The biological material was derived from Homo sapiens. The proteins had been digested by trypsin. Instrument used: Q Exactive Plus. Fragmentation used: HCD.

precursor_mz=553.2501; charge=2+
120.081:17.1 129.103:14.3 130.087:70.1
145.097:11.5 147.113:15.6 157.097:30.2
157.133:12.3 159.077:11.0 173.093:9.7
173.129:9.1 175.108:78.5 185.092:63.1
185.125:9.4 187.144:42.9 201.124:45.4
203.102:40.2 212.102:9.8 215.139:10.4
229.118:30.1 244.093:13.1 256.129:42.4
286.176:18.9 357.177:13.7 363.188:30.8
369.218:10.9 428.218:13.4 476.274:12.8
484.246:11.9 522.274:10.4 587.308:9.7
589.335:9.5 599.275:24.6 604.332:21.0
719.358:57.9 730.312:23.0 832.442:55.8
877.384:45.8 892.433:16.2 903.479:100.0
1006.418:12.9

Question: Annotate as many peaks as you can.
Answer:
369.22	y3
484.25	y4
599.28	y5
730.31	y6
877.38	y7
1006.42	y8
229.12	b2
201.12	a2
120.08	Imm-F

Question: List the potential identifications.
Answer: VEFMDDTSR[Label:13C(6)]
Probability correct: 0.99

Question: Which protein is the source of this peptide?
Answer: Small ribosomal subunit protein eS28 (RPS28, P62857), residues 32 to 40.

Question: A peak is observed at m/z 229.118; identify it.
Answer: m/z 229.118, ion b2, the first 2 residues (VE), charge 1+.